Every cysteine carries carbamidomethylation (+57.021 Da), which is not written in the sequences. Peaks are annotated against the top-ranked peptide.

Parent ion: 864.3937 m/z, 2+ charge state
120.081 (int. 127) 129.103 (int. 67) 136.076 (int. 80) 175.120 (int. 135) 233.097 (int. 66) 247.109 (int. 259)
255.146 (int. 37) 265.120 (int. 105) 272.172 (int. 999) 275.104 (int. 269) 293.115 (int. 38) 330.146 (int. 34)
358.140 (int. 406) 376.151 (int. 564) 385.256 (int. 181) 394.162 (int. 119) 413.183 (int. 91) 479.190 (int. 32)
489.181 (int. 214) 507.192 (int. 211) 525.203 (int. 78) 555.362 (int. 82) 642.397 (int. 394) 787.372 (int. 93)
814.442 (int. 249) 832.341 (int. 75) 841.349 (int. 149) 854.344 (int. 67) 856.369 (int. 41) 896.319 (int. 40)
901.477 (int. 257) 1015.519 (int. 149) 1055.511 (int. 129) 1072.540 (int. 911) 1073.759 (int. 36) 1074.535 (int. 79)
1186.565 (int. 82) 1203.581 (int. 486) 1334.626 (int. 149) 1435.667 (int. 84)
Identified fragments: y1 +R = 175.120, y2 +P = 272.172, y3 +I = 385.256, y5 +GL = 555.362, y6 +S = 642.397, y8 +GD = 814.442, y9 +S = 901.477, y10 +N = 1015.519, y11 +G = 1072.540, y12 +M = 1203.581, y13 +M = 1334.626, y14 +T = 1435.667, b2 +(ac)-SY = 293.115, b3 +T = 394.162, b4 +M = 525.203, y2-NH3 = 255.146, y11-NH3 = 1055.511, y12-NH3 = 1186.565, b2-H2O = 275.104, b3-H2O = 376.151, b4-H2O = 507.192, a2 = 265.120, internal TM = 233.097, Y immonium = 136.076
Match: (ac)-SYTMMGNSGDSGLIPR
P(correct): 99%
Modified residues: acetylation on the N-terminus
Elemental formula: C71H114N20O26S2
Calculated mass: 1726.7655 Da
Share of listed intensity explained: 76%
Protein match: Kinesin-like protein KIF16B (KIF16B, Q96L93)
Measured neutral mass: 1726.773 Da
Residues whose order the peaks leave open: S1-Y2, G9-D10, G12-L13

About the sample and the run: The sample was sourced from Homo sapiens. Proteins were cut into peptides with trypsin. Method used for fragmentation: HCD.